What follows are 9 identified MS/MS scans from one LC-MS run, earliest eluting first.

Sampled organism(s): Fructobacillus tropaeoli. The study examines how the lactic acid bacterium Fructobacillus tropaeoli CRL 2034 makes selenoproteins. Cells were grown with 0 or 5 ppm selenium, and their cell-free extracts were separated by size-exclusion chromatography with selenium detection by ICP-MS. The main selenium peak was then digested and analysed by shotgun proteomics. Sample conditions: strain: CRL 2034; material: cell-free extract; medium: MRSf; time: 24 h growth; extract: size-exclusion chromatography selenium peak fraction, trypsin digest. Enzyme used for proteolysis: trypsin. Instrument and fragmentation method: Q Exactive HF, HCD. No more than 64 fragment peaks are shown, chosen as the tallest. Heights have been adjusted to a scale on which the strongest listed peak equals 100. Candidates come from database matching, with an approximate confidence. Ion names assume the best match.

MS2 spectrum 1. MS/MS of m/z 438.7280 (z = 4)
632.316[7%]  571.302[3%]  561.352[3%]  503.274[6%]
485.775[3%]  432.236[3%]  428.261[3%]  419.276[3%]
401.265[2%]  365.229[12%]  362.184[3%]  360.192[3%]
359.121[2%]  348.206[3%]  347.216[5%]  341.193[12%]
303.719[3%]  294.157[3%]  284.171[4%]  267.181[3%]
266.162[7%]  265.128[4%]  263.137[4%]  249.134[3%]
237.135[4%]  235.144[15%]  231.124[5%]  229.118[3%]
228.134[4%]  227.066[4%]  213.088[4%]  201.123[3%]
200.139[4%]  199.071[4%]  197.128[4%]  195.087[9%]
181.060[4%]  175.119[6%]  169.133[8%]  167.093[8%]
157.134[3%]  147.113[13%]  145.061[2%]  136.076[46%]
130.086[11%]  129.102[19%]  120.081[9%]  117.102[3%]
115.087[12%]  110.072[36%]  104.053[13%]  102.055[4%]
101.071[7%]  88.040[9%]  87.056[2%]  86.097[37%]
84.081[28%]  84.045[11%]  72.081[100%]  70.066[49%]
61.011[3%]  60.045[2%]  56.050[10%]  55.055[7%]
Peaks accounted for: 147.11: y_1 | 284.17: y_2 | 341.19: y_3 | 571.30: y_5 | 266.16: b_2 | 365.23: b_3 | 561.35: b_5 | 129.10: y_1-H2O | 130.09: y_1-NH3 | 249.13: b_2-NH3 | 347.22: b_3-H2O | 348.21: b_3-NH3 | 167.09: internal-GH-CO | 169.13: internal-VP-CO | 195.09: internal-GH | 197.13: internal-VP | 200.14: internal-VQ-CO | 228.13: internal-VQ | 235.14: internal-VY-CO | 237.14: internal-HV | 263.14: internal-VY | 294.16: internal-VGH | 359.12: internal-QDD | 360.19: internal-PVY | 70.07: imm. P | 72.08: imm. V | 84.05: imm. Q-NH3 | 84.08: imm. K-NH3 | 88.04: imm. D | 101.07: imm. Q | 104.05: imm. M | 110.07: imm. H | 136.08: imm. Y
Peptide matches:
- KHVPVYVQDDMVGHK | 99%

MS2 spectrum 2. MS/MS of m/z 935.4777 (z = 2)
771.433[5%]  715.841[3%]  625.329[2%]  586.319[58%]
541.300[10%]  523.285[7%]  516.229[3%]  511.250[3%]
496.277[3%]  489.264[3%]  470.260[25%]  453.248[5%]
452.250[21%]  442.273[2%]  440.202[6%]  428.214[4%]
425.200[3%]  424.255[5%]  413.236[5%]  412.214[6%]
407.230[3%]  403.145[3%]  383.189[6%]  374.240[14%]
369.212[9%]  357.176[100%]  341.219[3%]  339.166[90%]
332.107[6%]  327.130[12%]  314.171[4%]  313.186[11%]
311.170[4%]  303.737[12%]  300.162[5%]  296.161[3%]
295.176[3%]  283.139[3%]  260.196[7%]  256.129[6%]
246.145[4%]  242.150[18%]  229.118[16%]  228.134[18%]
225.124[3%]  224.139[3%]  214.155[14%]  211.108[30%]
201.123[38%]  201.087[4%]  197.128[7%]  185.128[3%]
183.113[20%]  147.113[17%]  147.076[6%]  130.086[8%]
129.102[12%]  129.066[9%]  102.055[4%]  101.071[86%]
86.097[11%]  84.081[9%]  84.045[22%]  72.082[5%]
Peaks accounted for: 147.11: y_1 | 260.20: y_2 | 374.24: y_3 | 489.26: y_4 | 586.32: y_5 | 771.43: y_7 | 229.12: b_2 | 357.18: b_3 | 470.26: b_4 | 541.30: b_5 | 129.10: y_1-H2O | 130.09: y_1-NH3 | 211.11: b_2-H2O | 339.17: b_3-H2O | 452.25: b_4-H2O | 523.29: b_5-H2O | 102.06: a_1 | 201.12: a_2 | 185.13: internal-LA | 214.16: internal-QL-CO | 228.13: internal-VQ | 242.15: internal-QL | 313.19: internal-QLA | 327.13: internal-PDN | 332.11: internal-SED | 341.22: internal-VQL | 403.15: internal-ASED | 72.08: imm. V | 84.05: imm. E-H2O | 84.08: imm. K-NH3 | 86.10: imm. L/I | 101.07: imm. Q
Peptide matches:
- EVQLASEDLNGKPDNIK | 99%

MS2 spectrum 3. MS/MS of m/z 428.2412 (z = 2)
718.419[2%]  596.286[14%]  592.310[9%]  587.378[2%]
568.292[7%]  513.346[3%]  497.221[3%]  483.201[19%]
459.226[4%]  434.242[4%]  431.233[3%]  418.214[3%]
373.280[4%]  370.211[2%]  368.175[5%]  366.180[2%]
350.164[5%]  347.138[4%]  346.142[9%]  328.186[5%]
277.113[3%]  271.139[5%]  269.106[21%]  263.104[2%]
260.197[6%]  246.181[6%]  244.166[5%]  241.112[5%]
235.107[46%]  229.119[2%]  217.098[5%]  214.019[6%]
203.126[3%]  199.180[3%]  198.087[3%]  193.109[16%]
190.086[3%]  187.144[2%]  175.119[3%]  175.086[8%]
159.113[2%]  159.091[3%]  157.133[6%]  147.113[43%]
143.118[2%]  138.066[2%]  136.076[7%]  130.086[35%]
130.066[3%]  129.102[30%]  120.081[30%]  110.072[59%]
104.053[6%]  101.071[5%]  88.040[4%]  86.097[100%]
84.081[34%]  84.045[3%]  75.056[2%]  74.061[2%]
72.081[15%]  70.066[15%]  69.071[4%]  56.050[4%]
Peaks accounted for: 147.11: y_1 | 260.20: y_2 | 373.28: y_3 | 587.38: y_5 | 718.42: y_6 | 269.11: b_2 | 368.18: b_3 | 483.20: b_4 | 596.29: b_5 | 129.10: y_1-H2O | 130.09: y_1-NH3 | 350.16: b_3-H2O | 241.11: a_2 | 568.29: a_5 | 229.12: internal-DL | 328.19: internal-VDL | 346.14: internal-MVD | 459.23: internal-MVDL | 72.08: imm. V | 84.08: imm. K-NH3 | 86.10: imm. L/I | 88.04: imm. D | 104.05: imm. M | 110.07: imm. H
Peptide matches:
- HMVDLIK | 99%

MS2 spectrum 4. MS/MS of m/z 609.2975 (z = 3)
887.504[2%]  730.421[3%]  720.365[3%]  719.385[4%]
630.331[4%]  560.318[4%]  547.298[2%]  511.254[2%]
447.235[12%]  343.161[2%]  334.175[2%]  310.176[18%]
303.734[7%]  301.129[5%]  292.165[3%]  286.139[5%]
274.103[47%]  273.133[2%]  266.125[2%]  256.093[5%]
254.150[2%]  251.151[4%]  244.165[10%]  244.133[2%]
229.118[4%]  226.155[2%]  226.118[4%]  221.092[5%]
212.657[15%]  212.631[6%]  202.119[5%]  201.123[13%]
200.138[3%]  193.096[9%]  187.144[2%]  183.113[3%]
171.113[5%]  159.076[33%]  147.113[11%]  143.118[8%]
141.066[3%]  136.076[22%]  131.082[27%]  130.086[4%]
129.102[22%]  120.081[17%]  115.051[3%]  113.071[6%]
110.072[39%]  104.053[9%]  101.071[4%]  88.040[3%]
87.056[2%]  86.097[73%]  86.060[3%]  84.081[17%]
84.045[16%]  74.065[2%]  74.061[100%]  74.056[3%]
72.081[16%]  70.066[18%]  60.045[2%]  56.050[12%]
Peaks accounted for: 147.11: y_1 | 74.06: y_1 2+ | 310.18: y_2 | 447.24: y_3 | 560.32: y_4 | 730.42: y_6 | 159.08: b_2 | 274.10: b_3 | 129.10: y_1-H2O | 130.09: y_1-NH3 | 292.17: y_2-H2O | 141.07: b_2-H2O | 256.09: b_3-H2O | 131.08: a_2 | 143.12: internal-LG-CO | 171.11: internal-LG | 193.10: internal-GY-CO | 201.12: internal-DL-CO | 221.09: internal-GY | 229.12: internal-DL | 251.15: internal-LH | 273.13: internal-HY-CO | 286.14: internal-GDL | 301.13: internal-HY | 334.18: internal-LGY | 343.16: internal-GDLG | 84.08: imm. K-NH3 | 86.10: imm. L/I | 88.04: imm. D | 104.05: imm. M | 110.07: imm. H | 136.08: imm. Y
Peptide matches:
- TGDLGYMDKDGLLHYK | 99%

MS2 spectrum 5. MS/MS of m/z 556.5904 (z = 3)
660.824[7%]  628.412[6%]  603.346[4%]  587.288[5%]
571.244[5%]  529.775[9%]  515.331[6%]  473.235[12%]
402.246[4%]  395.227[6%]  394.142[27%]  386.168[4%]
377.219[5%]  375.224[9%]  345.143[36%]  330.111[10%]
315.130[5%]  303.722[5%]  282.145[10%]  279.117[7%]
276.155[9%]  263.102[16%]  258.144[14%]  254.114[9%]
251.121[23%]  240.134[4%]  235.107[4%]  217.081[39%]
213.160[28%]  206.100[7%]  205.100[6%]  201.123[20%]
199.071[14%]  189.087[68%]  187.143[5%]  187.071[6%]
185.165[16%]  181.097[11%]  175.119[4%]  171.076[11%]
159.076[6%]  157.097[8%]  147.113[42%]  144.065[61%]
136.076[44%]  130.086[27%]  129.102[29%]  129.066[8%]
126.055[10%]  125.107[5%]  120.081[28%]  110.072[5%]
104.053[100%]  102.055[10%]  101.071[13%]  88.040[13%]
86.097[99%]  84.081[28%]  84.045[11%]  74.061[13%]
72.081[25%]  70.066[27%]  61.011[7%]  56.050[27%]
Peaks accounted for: 147.11: y_1 | 74.06: y_1 2+ | 276.16: y_2 | 375.22: y_3 | 473.24: y_8 2+ | 529.78: y_9 2+ | 587.29: y_10 2+ | 660.82: y_11 2+ | 217.08: b_2 | 129.10: y_1-H2O | 130.09: y_1-NH3 | 258.14: y_2-H2O | 199.07: b_2-H2O | 330.11: b_3-H2O | 88.04: a_1 | 189.09: a_2 | 235.11: internal-FD-CO | 251.12: internal-MF-CO | 263.10: internal-FD | 279.12: internal-MF | 394.14: internal-MFD | 571.24: internal-PSRDD | 70.07: imm. P | 72.08: imm. V | 84.05: imm. E-H2O | 84.08: imm. K-NH3 | 86.10: imm. L/I | 102.06: imm. E | 104.05: imm. M | 120.08: imm. F
Peptide matches:
- DTMFDIPSRDDVEK | 99%

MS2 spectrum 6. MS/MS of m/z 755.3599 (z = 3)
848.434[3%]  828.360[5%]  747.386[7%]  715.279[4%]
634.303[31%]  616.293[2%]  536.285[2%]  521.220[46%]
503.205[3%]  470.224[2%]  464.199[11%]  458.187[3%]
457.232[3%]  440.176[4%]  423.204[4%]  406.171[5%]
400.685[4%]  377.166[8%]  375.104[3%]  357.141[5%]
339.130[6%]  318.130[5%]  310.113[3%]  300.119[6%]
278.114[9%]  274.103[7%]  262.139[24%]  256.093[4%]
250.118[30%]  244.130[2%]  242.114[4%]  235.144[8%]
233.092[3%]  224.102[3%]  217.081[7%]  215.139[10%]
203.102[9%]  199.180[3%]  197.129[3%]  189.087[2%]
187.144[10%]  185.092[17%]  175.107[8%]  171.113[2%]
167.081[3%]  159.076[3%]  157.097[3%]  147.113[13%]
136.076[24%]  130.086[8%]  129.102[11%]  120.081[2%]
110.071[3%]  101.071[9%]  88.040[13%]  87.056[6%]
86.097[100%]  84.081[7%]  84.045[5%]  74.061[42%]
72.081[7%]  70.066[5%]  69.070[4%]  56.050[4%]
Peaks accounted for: 147.11: y_1 | 74.06: y_1 2+ | 262.14: y_2 | 377.17: y_3 | 189.09: y_3 2+ | 464.20: y_4 | 521.22: y_5 | 634.30: y_6 | 747.39: y_7 | 848.43: y_8 | 278.11: b_2 | 406.17: b_3 | 715.28: b_6 | 828.36: b_7 | 129.10: y_1-H2O | 130.09: y_1-NH3 | 244.13: y_2-H2O | 503.21: y_5-H2O | 616.29: y_6-H2O | 87.06: a_1 | 250.12: a_2 | 159.08: internal-GT | 171.11: internal-LG | 175.11: internal-TT-CO | 185.09: internal-TT-H2O | 187.14: internal-IT-CO | 197.13: internal-IT-H2O | 203.10: internal-TT | 215.14: internal-IT | 217.08: internal-TD | 256.09: internal-TDG-H2O | 274.10: internal-TDG | 300.12: internal-TTD-H2O | 310.11: internal-GHD | 318.13: internal-TTD | 84.05: imm. Q-NH3 | 84.08: imm. K-NH3 | 86.10: imm. L/I | 88.04: imm. D | 101.07: imm. Q | 110.07: imm. H | 136.08: imm. Y
Peptide matches:
- NYQGHDLITTDGTTLLGSDDK | 99%

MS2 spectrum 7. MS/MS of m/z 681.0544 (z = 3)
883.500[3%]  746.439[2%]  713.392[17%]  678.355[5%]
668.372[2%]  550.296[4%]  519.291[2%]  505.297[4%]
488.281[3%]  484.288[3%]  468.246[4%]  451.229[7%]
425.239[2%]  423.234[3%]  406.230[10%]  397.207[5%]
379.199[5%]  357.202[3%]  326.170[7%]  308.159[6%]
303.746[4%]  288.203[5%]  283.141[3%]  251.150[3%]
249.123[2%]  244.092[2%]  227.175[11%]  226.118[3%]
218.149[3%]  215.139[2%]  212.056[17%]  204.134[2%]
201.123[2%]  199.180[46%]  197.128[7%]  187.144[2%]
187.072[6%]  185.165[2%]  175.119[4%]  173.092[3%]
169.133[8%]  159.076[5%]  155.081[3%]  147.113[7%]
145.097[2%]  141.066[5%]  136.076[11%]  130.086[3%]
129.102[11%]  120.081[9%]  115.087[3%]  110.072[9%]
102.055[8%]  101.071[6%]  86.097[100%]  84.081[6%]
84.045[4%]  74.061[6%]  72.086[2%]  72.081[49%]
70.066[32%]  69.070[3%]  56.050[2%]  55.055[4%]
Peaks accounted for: 175.12: y_1 | 288.20: y_2 | 488.28: y_4 | 713.39: y_6 | 357.20: y_6 2+ | 227.18: b_2 | 199.18: a_2 | 169.13: internal-PV-CO | 197.13: internal-PV | 226.12: internal-QP | 251.15: internal-LH | 326.17: internal-IDP | 425.24: internal-PVID | 451.23: internal-AELH | 70.07: imm. P | 72.08: imm. V | 84.05: imm. E-H2O | 86.10: imm. L/I | 101.07: imm. Q | 102.06: imm. E | 110.07: imm. H
Peptide matches:
- IIAELHVQPVIDPQAEIR | 90%

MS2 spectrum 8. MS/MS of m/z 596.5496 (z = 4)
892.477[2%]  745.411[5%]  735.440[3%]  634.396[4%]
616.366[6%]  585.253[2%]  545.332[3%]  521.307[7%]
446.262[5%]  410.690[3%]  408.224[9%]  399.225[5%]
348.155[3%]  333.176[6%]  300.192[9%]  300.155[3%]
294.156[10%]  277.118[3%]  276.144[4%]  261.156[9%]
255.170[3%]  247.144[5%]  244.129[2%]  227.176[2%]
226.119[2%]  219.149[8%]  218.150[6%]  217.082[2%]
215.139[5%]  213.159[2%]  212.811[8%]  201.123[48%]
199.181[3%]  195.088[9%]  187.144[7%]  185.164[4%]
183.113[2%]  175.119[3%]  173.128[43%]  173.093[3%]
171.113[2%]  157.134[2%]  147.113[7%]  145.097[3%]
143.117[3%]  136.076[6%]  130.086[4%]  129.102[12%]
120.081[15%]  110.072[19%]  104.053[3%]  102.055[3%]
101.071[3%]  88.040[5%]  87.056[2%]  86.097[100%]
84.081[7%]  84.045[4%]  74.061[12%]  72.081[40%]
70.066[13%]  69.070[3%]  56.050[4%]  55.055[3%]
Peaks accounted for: 147.11: y_1 | 74.06: y_1 2+ | 261.16: y_2 | 408.22: y_3 | 521.31: y_4 | 634.40: y_5 | 735.44: y_6 | 195.09: b_2 | 294.16: b_3 | 410.69: b_7 2+ | 129.10: y_1-H2O | 130.09: y_1-NH3 | 244.13: y_2-NH3 | 276.14: b_3-H2O | 143.12: internal-GI-CO | 171.11: internal-GI | 187.14: internal-LT-CO | 199.18: internal-II-CO | 215.14: internal-LT | 227.18: internal-II | 585.25: internal-PSGIDD | 70.07: imm. P | 72.08: imm. V | 84.05: imm. E-H2O | 84.08: imm. K-NH3 | 86.10: imm. L/I | 87.06: imm. N | 88.04: imm. D | 102.06: imm. E | 104.05: imm. M | 110.07: imm. H | 120.08: imm. F | 136.08: imm. Y
Peptide matches:
- HGVPYEHMPSGIDDLTIIFNK | 90%

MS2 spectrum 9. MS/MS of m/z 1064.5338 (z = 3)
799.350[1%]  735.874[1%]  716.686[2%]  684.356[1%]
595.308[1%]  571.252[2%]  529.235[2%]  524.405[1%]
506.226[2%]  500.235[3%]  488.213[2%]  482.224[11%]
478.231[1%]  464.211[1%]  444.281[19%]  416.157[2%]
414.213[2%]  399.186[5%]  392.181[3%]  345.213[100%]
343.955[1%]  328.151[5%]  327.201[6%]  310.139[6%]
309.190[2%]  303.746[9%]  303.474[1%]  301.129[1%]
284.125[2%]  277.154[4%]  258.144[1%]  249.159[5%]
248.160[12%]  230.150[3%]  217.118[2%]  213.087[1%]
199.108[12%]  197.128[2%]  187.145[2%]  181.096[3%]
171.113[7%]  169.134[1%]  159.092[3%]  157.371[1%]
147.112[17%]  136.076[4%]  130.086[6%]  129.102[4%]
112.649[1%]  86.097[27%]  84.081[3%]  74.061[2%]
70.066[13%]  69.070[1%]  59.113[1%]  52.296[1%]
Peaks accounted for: 147.11: y_1 | 74.06: y_1 2+ | 248.16: y_2 | 345.21: y_3 | 444.28: y_4 | 277.15: b_2 | 392.18: b_3 | 506.23: b_4 | 129.10: y_1-H2O | 130.09: y_1-NH3 | 230.15: y_2-H2O | 327.20: y_3-H2O | 488.21: b_4-H2O | 249.16: a_2 | 478.23: a_4 | 169.13: internal-VP-CO | 171.11: internal-PT-CO | 181.10: internal-PT-H2O | 197.13: internal-VP | 199.11: internal-PT | 213.09: internal-PD | 301.13: internal-NW | 310.14: internal-PTE-H2O | 328.15: internal-PTE | 399.19: internal-PTEA | 414.21: internal-NWL | 416.16: internal-DNW | 500.24: internal-PTEAT | 70.07: imm. P | 84.08: imm. K-NH3 | 86.10: imm. L/I | 136.08: imm. Y | 159.09: imm. W
Peptide matches:
- YLDNPDFQTIPTEATIADTIDNWLVPTK | 90%